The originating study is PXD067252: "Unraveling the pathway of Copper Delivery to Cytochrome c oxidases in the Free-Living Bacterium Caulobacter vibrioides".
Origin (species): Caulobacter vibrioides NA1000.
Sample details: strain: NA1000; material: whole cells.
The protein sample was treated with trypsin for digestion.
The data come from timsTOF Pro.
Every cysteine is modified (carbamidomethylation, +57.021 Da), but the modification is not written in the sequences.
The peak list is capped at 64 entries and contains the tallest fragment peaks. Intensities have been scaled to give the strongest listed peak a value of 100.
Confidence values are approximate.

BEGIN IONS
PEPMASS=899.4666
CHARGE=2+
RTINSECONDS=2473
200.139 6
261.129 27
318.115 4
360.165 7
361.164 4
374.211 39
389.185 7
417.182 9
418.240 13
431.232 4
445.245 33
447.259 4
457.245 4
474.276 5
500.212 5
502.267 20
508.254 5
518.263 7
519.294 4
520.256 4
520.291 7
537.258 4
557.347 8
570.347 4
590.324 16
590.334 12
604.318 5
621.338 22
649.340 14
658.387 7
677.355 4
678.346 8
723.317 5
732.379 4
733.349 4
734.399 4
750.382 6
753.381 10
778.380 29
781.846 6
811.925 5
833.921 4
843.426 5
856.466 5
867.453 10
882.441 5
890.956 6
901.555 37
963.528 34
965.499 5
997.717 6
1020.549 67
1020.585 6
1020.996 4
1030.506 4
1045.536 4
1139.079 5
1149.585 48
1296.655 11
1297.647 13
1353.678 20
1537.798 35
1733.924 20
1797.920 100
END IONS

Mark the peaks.
1797.920 p | 1020.549 y10 | 1149.585 y11 | 374.211 b3 | 1537.798 y15 | 963.528 y9 | 445.245 b4 | 778.380 b7 | 261.129 b2 | 621.338 a6 | 502.267 b5 | 1353.678 y13 | 590.324 y6 | 649.340 b6 | 1297.647 y12+i | 418.240 y4 | 1296.655 y12 | 753.381 y7 | 389.185 int(M(ox)LAG) | 750.382 a7 | 890.956 p-17(2+) | 474.276 a5 | 833.921 y16-18(2+) | 1045.536 b10 | 519.294 y5

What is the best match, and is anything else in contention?
1. LM(ox)LAGFEGPIYATAATR: 0.99

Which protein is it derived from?
Metallo-beta-lactamase protein (CCNA_00854, A0A0H3C7Z2), residues 75 to 91.

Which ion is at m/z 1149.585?
m/z 1149.585, ion y11, the last 11 residues (EGPIYATAATR), charge 1+.

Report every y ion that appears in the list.
y4, y5, y6, y7, y9, y10, y11, y12, y13 and y15.

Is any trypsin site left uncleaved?
No.